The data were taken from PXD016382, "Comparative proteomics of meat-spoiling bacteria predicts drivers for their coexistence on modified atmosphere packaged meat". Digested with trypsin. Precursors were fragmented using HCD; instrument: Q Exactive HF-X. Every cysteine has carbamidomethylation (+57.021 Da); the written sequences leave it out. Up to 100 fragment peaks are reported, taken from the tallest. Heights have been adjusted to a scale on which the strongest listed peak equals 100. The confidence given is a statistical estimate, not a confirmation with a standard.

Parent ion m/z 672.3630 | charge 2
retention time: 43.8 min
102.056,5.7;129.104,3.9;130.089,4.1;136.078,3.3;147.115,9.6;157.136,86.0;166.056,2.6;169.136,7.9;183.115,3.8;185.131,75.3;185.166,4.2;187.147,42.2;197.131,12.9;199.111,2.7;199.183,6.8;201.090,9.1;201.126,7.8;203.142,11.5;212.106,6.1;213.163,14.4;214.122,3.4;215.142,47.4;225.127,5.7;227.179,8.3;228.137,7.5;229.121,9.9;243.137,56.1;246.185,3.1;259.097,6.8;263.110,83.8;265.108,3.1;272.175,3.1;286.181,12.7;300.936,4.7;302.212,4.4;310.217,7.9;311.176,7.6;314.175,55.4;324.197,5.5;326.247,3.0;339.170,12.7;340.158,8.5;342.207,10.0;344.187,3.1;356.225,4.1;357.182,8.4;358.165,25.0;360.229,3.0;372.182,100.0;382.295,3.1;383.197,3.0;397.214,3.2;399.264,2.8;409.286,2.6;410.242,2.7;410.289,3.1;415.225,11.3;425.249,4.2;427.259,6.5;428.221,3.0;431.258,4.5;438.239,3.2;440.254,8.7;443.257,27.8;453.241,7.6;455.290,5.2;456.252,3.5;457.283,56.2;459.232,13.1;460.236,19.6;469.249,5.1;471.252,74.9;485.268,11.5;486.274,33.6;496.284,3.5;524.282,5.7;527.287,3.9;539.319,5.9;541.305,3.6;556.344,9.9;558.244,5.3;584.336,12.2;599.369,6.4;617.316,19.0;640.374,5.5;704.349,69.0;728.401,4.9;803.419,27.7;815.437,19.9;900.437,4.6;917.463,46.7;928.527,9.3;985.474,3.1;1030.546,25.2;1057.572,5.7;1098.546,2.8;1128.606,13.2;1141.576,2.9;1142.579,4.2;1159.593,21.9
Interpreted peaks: 147.115 y1 +K, 246.185 y2 +V, 360.229 y3 +N, 457.283 y4 +P, 617.316 y5 +C, 704.349 y6 +S, 803.419 y7 +V, 917.463 y8 +N, 459.232 y8++, 1030.546 y9 +L, 1159.593 y10 +E, 185.131 b2 +AI, 314.175 b3 +E, 427.259 b4 +L, 541.305 b5 +N, 640.374 b6 +V, 1098.546 b10, 129.104 y1-H2O, 130.089 y1-NH3, 440.254 y4-NH3, 900.437 y8-NH3, 1141.576 y10-H2O, 524.282 b5-NH3, 157.136 a2, 286.181 a3, 399.264 a4, 311.176 int(PNV), 339.170 int(ELN-H2O), 356.225 int(IEL), 357.182 int(ELN), 456.252 int(ELNV), 102.056 Imm-E
Top candidate: AIELNVSCPNVK (prob. 99%)
PTMs: only the fixed ones
Theoretical neutral mass: 1342.6915 Da
Precursor mass error: +14.8 ppm
Intensity explained: 41%
Observed mass: 1342.711 Da
Residues the ladder does not order: A1-I2
Probably co-isolated: TLAEISELPNQK, charge 2, m/z 671.87; its peaks: 215.142 b2, 415.225 b4, 486.274 y4, 728.401 y6, 815.437 y7, 928.527 y8, 1057.572 y9, 1128.606 y10